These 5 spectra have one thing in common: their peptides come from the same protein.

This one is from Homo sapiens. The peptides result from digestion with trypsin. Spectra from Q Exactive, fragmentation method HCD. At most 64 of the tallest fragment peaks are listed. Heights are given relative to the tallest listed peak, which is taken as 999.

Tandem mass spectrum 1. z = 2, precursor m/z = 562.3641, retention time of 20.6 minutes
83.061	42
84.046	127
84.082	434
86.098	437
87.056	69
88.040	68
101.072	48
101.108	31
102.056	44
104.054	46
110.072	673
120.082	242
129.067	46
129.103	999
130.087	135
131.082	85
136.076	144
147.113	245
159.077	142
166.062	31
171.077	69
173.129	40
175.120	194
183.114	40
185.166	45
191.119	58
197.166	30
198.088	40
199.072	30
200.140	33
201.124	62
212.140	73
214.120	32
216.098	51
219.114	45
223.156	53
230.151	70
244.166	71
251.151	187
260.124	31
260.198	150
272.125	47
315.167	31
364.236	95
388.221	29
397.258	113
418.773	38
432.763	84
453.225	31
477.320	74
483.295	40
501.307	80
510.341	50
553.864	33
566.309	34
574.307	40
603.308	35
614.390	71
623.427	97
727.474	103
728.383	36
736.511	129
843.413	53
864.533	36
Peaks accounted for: y1+ (147.113) | y2+ (260.198) | y3+ (397.258) | y4+ (510.341) | y5+ (623.427) | y6+ (736.511) | b2+ (159.077) | b3+ (260.124) | b4+ (388.221) | b5+ (501.307) | b6+ (614.390) | b7+ (727.474) | b8+ (864.533) | y1-H2O+ (129.103) | y1-NH3+ (130.087) | b5-H2O+ (483.295) | a2+ (131.082) | int. TK-H2O (212.140) | int. IH-CO (223.156) | int. TK (230.151) | int. IH (251.151) | int. IIH (364.236) | int. IIIH (477.320) | imm(K-NH3) (84.082) | imm(L/I) (86.098) | imm(K) (101.108) | imm(H) (110.072)
Sequence: TGTKIIIHLK
Confidence: near certain

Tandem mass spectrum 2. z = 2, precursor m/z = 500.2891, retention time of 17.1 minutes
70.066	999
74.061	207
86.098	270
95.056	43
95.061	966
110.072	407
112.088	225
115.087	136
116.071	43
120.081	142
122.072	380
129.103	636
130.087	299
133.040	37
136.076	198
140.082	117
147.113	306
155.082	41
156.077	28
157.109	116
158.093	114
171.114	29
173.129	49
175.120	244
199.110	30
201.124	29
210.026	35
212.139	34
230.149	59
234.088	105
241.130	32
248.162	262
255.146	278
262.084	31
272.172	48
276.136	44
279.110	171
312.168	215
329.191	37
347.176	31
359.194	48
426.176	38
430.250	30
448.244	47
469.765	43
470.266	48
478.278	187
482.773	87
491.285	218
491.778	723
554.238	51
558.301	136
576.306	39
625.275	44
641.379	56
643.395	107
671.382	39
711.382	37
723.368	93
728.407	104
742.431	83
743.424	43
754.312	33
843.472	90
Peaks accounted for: y1+ (175.120) | y2+ (272.172) | y3+ (329.191) | y6+ (641.379) | y8+ (843.472) | b5+ (558.301) | b6+ (671.382) | b7+ (728.407) | y1-H2O+ (157.109) | y1-NH3+ (158.093) | y2-NH3+ (255.146) | y3-NH3+ (312.168) | b2-NH3+ (241.130) | b7-NH3+ (711.382) | a6+ (643.395) | parent-H2O++ (491.285) | parent-NH3++ (491.778) | imm(P) (70.066) | imm(T) (74.061) | imm(L/I) (86.098) | imm(R-NH3) (112.088)
Sequence: RTTAQLGPR
Confidence: near certain

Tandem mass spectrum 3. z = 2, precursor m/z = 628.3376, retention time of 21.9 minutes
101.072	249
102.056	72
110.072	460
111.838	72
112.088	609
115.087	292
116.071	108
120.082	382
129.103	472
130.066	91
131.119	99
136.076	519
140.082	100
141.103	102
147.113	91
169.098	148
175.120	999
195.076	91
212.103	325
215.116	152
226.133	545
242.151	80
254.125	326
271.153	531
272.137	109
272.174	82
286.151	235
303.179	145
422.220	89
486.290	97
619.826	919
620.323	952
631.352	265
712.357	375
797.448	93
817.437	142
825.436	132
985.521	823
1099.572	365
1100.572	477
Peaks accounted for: y1+ (175.120) | y3+ (303.179) | y6+ (631.352) | y7+ (817.437) | y9+ (985.521) | y10+ (1099.572) | b2+ (271.153) | b6+ (712.357) | b7+ (825.436) | y2-NH3+ (215.116) | y3-NH3+ (286.151) | b2-NH3+ (254.125) | b4-NH3+ (422.220) | a7+ (797.448) | parent-NH3++ (619.826) | int. PA-CO (141.103) | int. PA (169.098) | int. NP (212.103) | int. LQ (242.151) | imm(Q) (101.072) | imm(R-NH3) (112.088) | parent-NH3++ isotope (620.323) | y10+ isotope (1100.572)
Sequence: RNPAWSLQAGR
Confidence: near certain

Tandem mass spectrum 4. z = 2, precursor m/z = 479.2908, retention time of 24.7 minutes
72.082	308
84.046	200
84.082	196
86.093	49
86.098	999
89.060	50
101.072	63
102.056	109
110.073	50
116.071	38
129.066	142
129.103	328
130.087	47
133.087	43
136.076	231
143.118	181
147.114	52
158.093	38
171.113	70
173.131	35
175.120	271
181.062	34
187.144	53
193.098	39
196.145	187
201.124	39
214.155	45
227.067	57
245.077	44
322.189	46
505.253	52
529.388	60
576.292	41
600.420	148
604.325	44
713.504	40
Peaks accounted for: y1+ (175.120) | y4+ (529.388) | y5+ (600.420) | y6+ (713.504) | b2+ (245.077) | y1-NH3+ (158.093) | b2-H2O+ (227.067) | a1+ (102.056) | imm(E-H2O) (84.046) | imm(K-NH3) (84.082) | imm(L/I) (86.098)
Sequence: EDIAKLLR
Confidence: very likely

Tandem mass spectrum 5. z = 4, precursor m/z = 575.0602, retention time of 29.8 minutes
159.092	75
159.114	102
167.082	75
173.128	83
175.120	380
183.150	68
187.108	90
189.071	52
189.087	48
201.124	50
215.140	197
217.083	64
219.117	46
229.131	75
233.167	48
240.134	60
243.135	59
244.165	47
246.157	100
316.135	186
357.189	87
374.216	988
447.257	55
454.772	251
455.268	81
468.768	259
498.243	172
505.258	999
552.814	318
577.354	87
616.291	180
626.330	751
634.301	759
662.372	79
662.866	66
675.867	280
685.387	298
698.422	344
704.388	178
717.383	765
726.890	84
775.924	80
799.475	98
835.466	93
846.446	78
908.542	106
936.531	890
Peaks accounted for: y1+ (175.120) | y2+ (246.157) | y4+ (374.216) | y5+ (505.258) | y6+ (634.301) | y8+ (846.446) | b2+ (201.124) | b6+ (698.422) | b7+ (799.475) | b8+ (936.531) | b8++ (468.768) | b10++ (552.814) | b11++ (626.330) | b12++ (675.867) | b14++ (775.924) | y2-NH3+ (229.131) | y4-NH3+ (357.189) | y6-H2O+ (616.291) | b13-H2O++ (717.383) | a2+ (173.128) | int. MG (189.071) | int. DT-CO (189.087) | int. TL (215.140) | int. DT (217.083) | int. LE (243.135) | int. PAM[Oxidation] (316.135)
Sequence: VTLRLDTHPAM[Oxidation]VTVLEMGAAR
Confidence: near certain

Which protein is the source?
Heat shock protein 75 kDa, mitochondrial (TRAP1, Q12931).

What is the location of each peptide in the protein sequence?
RTTAQLGPR (38-46), RNPAWSLQAGR (47-57), TGTKIIIHLK (249-258), EDIAKLLR (462-469), VTLRLDTHPAMVTVLEMGAAR (599-619).

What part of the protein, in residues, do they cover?
They cover 8% of the protein, 59 of its 704 residues.